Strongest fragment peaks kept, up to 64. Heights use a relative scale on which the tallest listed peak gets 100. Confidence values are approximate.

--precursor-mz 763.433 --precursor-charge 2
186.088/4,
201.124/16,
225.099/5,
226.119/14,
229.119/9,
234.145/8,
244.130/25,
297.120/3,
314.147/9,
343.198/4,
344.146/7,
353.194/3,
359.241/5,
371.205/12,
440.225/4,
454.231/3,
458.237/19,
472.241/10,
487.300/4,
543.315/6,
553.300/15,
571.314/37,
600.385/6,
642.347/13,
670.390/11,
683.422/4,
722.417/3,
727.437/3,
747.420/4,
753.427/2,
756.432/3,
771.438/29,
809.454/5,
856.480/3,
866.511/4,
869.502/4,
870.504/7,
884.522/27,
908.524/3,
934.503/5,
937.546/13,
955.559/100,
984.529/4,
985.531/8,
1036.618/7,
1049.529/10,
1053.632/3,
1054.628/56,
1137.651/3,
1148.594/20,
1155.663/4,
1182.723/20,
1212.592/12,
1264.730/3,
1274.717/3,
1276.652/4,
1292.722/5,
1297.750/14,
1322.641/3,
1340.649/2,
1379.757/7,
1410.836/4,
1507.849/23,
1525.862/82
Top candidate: DLDKVALTVLSHSK (probable, 95%) or DLDKVALTLVSHSK (unlikely, 5%)
The order of two neighbouring residues is in doubt.
Modified residues: none | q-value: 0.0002 | Source protein: Acetyl-CoA carboxylase (ACC1, Q00955) | Protein positions: 961-974
Peak identities (top candidate):
186.088/4 = ?,
201.124/16 = a2,
225.099/5 = int SH,
226.119/14 = ?,
229.119/9 = b2,
234.145/8 = y2,
244.130/25 = int DK,
297.120/3 = ?,
314.147/9 = ?,
343.198/4 = int DKV,
344.146/7 = b3,
353.194/3 = y3-H2O,
359.241/5 = ?,
371.205/12 = y3,
440.225/4 = y4-H2O,
454.231/3 = b4-H2O,
458.237/19 = y4,
472.241/10 = b4,
487.300/4 = ?,
543.315/6 = a5,
553.300/15 = b5-H2O,
571.314/37 = b5,
600.385/6 = ?,
642.347/13 = b6,
670.390/11 = y6,
683.422/4 = ?,
722.417/3 = ?,
727.437/3 = ?,
747.420/4 = ?,
753.427/2 = y7-H2O,
756.432/3 = ?,
771.438/29 = y7,
809.454/5 = ?,
856.480/3 = b8,
866.511/4 = y8-H2O,
869.502/4 = ?,
870.504/7 = ?,
884.522/27 = y8,
908.524/3 = ?,
934.503/5 = ?,
937.546/13 = b9-H2O,
955.559/100 = ?,
984.529/4 = ?,
985.531/8 = ?,
1036.618/7 = y10-H2O,
1049.529/10 = ?,
1053.632/3 = ?,
1054.628/56 = y10,
1137.651/3 = b11-H2O,
1148.594/20 = ?,
1155.663/4 = b11,
1182.723/20 = y11,
1212.592/12 = ?,
1264.730/3 = a12,
1274.717/3 = b12-H2O,
1276.652/4 = ?,
1292.722/5 = b12,
1297.750/14 = y12,
1322.641/3 = ?,
1340.649/2 = ?,
1379.757/7 = b13,
1410.836/4 = y13,
1507.849/23 = ?,
1525.862/82 = p

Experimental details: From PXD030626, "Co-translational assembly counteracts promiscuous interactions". Sample: Saccharomyces cerevisiae. Sample conditions: material: affinity pull-down eluate. Enzymatic digestion was performed using trypsin. The instrument used was Orbitrap Fusion Lumos. Charge deconvolution was applied to those fragments whose charge was readable.